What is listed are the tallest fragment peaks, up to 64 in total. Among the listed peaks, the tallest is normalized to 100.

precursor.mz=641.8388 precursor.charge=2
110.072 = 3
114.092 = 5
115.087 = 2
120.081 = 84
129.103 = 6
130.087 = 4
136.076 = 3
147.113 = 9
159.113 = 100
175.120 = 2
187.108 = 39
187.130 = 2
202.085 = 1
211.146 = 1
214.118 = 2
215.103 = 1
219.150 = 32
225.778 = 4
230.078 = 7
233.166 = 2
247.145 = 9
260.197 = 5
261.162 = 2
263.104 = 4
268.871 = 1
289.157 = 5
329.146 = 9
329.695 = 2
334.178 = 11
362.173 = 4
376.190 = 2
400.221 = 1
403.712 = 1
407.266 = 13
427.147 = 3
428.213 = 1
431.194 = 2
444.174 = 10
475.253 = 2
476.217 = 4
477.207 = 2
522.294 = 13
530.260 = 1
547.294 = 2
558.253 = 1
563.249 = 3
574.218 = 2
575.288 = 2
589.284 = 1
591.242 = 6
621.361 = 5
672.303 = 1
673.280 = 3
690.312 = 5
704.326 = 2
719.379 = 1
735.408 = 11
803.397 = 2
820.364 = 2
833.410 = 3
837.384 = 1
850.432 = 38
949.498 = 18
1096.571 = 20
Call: SVFVDNVDFLK, 99%
Modified residues: none
Share of listed intensity explained: 86%
Bonds covered: 9 of 10
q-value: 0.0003
Precursor neutral mass: 1281.663 Da
Fragment ions: 159.11: a2, 120.08: immonium F, 187.11: b2, 850.43: y7, 219.15: VF-CO internal, 1096.57: y9, 949.50: y8, 407.27: y3, 522.29: y4, 735.41: y6, 334.18: b3, 444.17: DNVD internal, 329.15: VDN internal, 247.15: VF internal, 147.11: y1, 230.08: DN internal, 129.10: y1-H2O, 260.20: y2, 621.36: y5, 130.09: y1-NH3, 362.17: FVD internal, 476.22: FVDN internal, 263.10: DF internal, 833.41: y7-NH3, 214.12: NV internal, 261.16: FL internal, 475.25: y8++, 376.19: DFL internal, 233.17: FL-CO internal, 530.26: b5-H2O, 215.10: VD internal, 428.21: VDNV internal

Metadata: Proteolysis: trypsin. Fragment ions were generated by HCD.